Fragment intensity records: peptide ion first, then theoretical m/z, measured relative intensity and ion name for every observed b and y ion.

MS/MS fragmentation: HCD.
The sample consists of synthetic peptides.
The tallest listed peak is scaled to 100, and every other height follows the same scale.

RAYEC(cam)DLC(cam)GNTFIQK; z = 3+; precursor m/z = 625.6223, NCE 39
-----
    147.113 17 <y1+>
    228.146 4 <b2+>
    260.629 2 <b4++>
    275.171 10 <y2+>
    388.255 9 <y3+>
    391.209 19 <b3+>
    520.251 25 <b4+>
    535.324 6 <y4+>
    636.372 4 <y5+>
    680.282 7 <b5+>
    750.414 2 <y6+>
    795.309 100 <b6+>
    807.436 9 <y7+>
    908.393 10 <b7+>
    967.467 5 <y8+>
    1068.424 1 <b8+>
    1125.445 2 <b9+>
-----

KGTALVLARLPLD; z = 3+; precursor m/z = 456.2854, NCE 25
-----
    134.045 38 <y1+>
    247.129 3 <y2+>
    285.684 3 <b6++>
    342.226 5 <b7++>
    344.182 11 <y3+>
    358.208 5 <b4+>
    399.248 18 <y7++>
    448.782 2 <y8++>
    455.795 30 <b9++>
    457.266 4 <y4+>
    471.293 49 <b5+>
    512.337 100 <b10++>
    560.864 22 <b11++>
    570.361 55 <b6+>
    613.367 9 <y5+>
    617.406 97 <b12++>
    683.445 5 <b7+>
    684.404 39 <y6+>
    797.488 30 <y7+>
    896.556 2 <y8+>
-----

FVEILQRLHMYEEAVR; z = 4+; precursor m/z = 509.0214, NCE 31
-----
    175.119 22 <y1+>
    247.144 30 <b2+>
    345.224 14 <y3+>
    376.187 4 <b3+>
    474.267 32 <y4+>
    515.605 13 <y12+++>
    553.300 13 <y13+++>
    568.832 4 <b9++>
    596.314 94 <y14+++>
    603.310 39 <y5+>
    629.337 51 <y15+++>
    652.332 14 <y10++>
    716.362 36 <y11++>
    766.373 51 <y6+>
    772.904 100 <y12++>
    829.446 41 <y13++>
    893.967 13 <y14++>
    897.413 30 <y7+>
-----

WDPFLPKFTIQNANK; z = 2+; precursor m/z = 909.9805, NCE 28
-----
    147.113 2 <y1+>
    261.156 5 <y2+>
    302.114 7 <b2+>
    332.193 2 <y3+>
    399.166 1 <b3+>
    446.236 4 <y4+>
    546.235 8 <b4+>
    574.294 5 <y5+>
    580.825 5 <y10++>
    637.367 4 <y11++>
    659.319 24 <b5+>
    687.378 2 <y6+>
    759.427 100 <y13++>
    788.426 4 <y7+>
    816.941 6 <y14++>
    935.495 5 <y8+>
    1031.535 1 <b8+>
    1160.642 67 <y10+>
    1245.667 2 <b10+>
    1273.726 6 <y11+>
    1373.725 1 <b11+>
    1420.795 2 <y12+>
    1517.848 4 <y13+>
    1558.805 1 <b13+>
-----

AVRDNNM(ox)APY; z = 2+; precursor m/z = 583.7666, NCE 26
-----
    182.081 2 <y1+>
    279.134 100 <y2+>
    335.667 1 <b6++>
    350.171 8 <y3+>
    409.185 13 <b7++>
    444.703 6 <b8++>
    493.230 4 <b9++>
    556.284 1 <b5+>
    670.327 3 <b6+>
    817.362 12 <b7+>
    888.399 96 <b8+>
    996.420 2 <y8+>
-----

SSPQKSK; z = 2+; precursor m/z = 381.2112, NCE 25
-----
    147.113 2 <y1+>
    175.071 28 <b2+>
    234.145 2 <y2+>
    294.179 100 <y5++>
    337.695 13 <y6++>
    362.240 4 <y3+>
    490.298 5 <y4+>
    587.351 71 <y5+>
    674.383 1 <y6+>
-----

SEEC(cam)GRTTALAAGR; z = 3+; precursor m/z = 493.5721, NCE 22
-----
    187.611 1 <y4++>
    217.082 33 <b2+>
    232.140 3 <y2+>
    244.153 5 <y5++>
    303.178 10 <y3+>
    346.124 5 <b3+>
    360.142 1 <b6++>
    374.215 24 <y4+>
    410.666 2 <b7++>
    458.770 1 <y9++>
    461.190 5 <b8++>
    487.299 27 <y5+>
    496.709 9 <b9++>
    506.155 1 <b4+>
    553.251 6 <b10++>
    558.336 9 <y6+>
    567.296 32 <y11++>
    588.769 2 <b11++>
    631.817 100 <y12++>
    659.383 1 <y7+>
    696.338 4 <y13++>
    992.410 5 <b9+>
-----

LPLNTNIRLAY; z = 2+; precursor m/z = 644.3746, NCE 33
-----
    182.081 41 <y1+>
    211.144 47 <b2+>
    253.118 3 <y2+>
    324.228 4 <b3+>
    438.271 5 <b4+>
    461.777 11 <b8++>
    518.319 3 <b9++>
    522.303 12 <y4+>
    539.306 2 <y9++>
    553.838 7 <b10++>
    587.833 77 <y10++>
    635.388 13 <y5+>
    653.362 3 <b6+>
    749.430 21 <y6+>
    850.478 34 <y7+>
    922.547 2 <b8+>
    964.521 100 <y8+>
    1077.605 69 <y9+>
    1174.658 21 <y10+>
-----

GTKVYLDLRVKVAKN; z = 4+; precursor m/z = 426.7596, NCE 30
-----
    131.081 15 <y2++>
    133.061 37 <y1+>
    159.076 22 <b2+>
    216.134 9 <y4++>
    261.156 62 <y2+>
    287.171 13 <b3+>
    309.875 79 <y8+++>
    332.193 33 <y3+>
    348.217 6 <y9+++>
    386.240 56 <b4+>
    431.261 17 <y4+>
    464.309 77 <y8++>
    515.987 6 <y13+++>
    521.822 100 <y9++>
    549.303 58 <b5+>
    578.364 46 <y10++>
    637.385 8 <b11++>
    659.896 30 <y11++>
    709.430 18 <y12++>
    777.414 10 <b7+>
-----

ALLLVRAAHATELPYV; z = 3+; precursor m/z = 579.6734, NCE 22
-----
    118.086 18 <y1+>
    281.150 3 <y2+>
    378.202 11 <y3+>
    559.346 1 <b11++>
    623.867 22 <b12++>
    680.409 100 <b13++>
    728.935 10 <b14++>
    776.946 1 <y14++>
    810.467 54 <b15++>
-----

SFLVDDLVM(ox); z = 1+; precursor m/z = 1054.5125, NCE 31
-----
    166.053 38 <y1+>
    235.108 63 <b2+>
    265.122 47 <y2+>
    348.192 100 <b3+>
    378.206 10 <y3+>
    447.260 24 <b4+>
    493.233 5 <y4+>
    562.287 13 <b5+>
    677.314 25 <b6+>
    790.398 12 <b7+>
-----